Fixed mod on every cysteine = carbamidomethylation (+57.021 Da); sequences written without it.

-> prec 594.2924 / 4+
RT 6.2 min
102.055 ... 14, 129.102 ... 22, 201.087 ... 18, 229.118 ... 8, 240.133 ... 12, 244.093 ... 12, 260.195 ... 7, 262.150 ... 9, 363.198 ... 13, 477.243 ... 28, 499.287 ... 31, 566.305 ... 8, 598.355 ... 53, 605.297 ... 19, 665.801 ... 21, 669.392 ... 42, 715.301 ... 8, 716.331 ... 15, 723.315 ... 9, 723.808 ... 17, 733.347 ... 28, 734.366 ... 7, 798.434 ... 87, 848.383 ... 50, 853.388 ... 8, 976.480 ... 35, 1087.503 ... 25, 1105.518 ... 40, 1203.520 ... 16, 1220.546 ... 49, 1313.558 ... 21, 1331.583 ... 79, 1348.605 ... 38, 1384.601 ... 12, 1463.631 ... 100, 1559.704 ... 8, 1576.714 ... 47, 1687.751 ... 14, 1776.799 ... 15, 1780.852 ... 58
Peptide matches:
1. KQELVAELDQDEKDQQNTSR [99%]
Modifications: none; Formula: C96H160N30O40; Intensity explained: 84%; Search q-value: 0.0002; Observed mass: 2373.140 Da; Order not shown by the fragments: K1-L4, D14-Q15, S19-R20
Annotation:
y12 1463.631
b7 798.434
y11-NH3 1331.583
b5 598.355
y7 848.383
y10 1220.546
y13 1576.714
b6 669.392
y9 1105.518
y11 1348.605
y8 976.480
b4 499.287
y4 477.243
y9-H2O 1087.503
y11-H2O(2+) 665.801
y5 605.297
internal AE 201.087
y12-NH3(2+) 723.808
y10-NH3 1203.520
y15 1776.799
y6-NH3 716.331
imm(E) 102.055
y14-H2O 1687.751
y3 363.198
internal DQ 244.093
b2-NH3 240.133
y2 262.150
y12-H2O(2+) 723.315
internal LD 229.118
y14(2+) 853.388

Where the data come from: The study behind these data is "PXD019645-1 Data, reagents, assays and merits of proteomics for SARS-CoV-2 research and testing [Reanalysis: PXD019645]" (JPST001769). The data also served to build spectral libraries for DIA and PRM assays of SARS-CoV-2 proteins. For digestion, trypsin was used. Tandem mass spectra were obtained on Orbitrap Fusion Lumos.